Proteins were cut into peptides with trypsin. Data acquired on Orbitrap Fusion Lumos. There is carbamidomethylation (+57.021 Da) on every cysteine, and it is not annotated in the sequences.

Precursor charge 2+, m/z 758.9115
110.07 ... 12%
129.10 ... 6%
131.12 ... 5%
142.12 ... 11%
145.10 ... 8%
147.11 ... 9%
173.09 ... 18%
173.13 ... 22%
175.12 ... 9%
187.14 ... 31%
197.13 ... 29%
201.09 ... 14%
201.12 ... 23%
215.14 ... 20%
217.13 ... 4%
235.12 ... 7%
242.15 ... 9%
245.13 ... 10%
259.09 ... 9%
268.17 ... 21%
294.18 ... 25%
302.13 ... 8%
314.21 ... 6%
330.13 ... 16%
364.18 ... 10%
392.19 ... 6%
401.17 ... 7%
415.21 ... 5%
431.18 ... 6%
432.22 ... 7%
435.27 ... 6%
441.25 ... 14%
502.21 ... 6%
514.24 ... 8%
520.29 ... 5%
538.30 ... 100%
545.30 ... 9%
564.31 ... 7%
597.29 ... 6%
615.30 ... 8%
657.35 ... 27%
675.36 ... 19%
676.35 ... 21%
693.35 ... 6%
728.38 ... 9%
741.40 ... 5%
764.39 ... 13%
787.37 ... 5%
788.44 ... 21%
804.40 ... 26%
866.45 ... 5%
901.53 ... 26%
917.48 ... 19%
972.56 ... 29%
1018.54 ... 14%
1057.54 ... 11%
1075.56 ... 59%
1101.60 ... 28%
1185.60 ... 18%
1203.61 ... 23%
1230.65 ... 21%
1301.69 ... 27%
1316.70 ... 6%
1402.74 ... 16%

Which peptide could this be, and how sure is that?
SLLQGTIQMIQER
Confidence in the match: 99%

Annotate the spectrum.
{"1075.56": "y9", "804.40": "y6", "201.12": "b2", "1203.61": "y10", "173.13": "a2", "676.35": "y5", "917.48": "y7", "1185.60": "y10-H2O", "1018.54": "y8", "1057.54": "y9-H2O", "175.12": "y1", "545.30": "y4", "432.22": "y3", "1316.70": "y11", "314.21": "b3", "787.37": "y6-NH3"}
Looks chimeric with: ITAEEALLHPFFK (2+), giving y1 147.11, b2 215.14, y2 294.18, y3 441.25, y4 538.30, b6 615.30, y5 675.36, b7 728.38, y6 788.44, y7 901.53, y8 972.56, y9 1101.60, y10 1230.65, y11 1301.69, y12 1402.74